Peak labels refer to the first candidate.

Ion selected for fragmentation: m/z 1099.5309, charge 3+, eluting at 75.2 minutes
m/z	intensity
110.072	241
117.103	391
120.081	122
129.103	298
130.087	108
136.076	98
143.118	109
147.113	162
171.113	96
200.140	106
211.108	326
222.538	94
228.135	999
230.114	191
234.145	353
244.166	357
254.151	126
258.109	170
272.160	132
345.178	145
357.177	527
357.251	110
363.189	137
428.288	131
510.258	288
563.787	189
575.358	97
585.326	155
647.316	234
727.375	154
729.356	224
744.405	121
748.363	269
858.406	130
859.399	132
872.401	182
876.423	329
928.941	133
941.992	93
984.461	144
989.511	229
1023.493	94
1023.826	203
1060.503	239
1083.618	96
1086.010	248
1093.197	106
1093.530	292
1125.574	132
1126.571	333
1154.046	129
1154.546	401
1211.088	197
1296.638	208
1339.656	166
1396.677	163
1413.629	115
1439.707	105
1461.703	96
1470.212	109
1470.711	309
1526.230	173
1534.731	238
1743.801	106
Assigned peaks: [(228.135, "b2"), (357.177, "b3"), (1154.546, "y20++"), (234.145, "y2"), (1126.571, "y9"), (876.423, "y7"), (211.108, "b2-NH3"), (1470.711, "y26++ 13C"), (129.103, "y1-H2O"), (1093.530, "p-NH3+++"), (510.258, "y4"), (748.363, "y6"), (1086.010, "y19++"), (110.072, "imm H"), (1534.731, "y27++"), (647.316, "y5"), (989.511, "y8"), (729.356, "y12++"), (1023.826, "y27+++ 13C"), (1211.088, "y21++"), (230.114, "int. QT"), (563.787, "y9++"), (872.401, "y16++"), (1526.230, "y27-NH3++"), (258.109, "int. QE"), (1339.656, "y24++"), (1396.677, "y25++"), (147.113, "y1"), (345.178, "y3-H2O"), (984.461, "y18-NH3++"), (363.189, "y3"), (928.941, "y17++"), (859.399, "y7-NH3"), (1125.574, "b10"), (858.406, "b8-NH3"), (1154.046, "b21++"), (120.081, "imm F"), (1470.212, "y26++"), (143.118, "int. GL-CO"), (130.087, "y1-NH3"), (1093.197, "p-H2O+++"), (200.140, "a2"), (1743.801, "y16"), (1439.707, "b12"), (1461.703, "y26-NH3++"), (171.113, "int. GL"), (1023.493, "y27+++")]
Possible identities:
1) VQEFNSGLLHWQLGGGDTTEHIQTHFESK selected as M+1 (confidence 90%)
Explained intensity: 79%
Protein: AT-rich interactive domain-containing protein 1B (ARID1B, Q8NFD5)
Protein positions: 1879-1907
Measured neutral mass: 3295.571 Da (M+1 peak)

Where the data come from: The sample was prepared from Homo sapiens. Experimental condition: material: bladder tissue; method: LC-MS/MS, Q Exactive HF. Digestion: trypsin. Fragmentation used: HCD.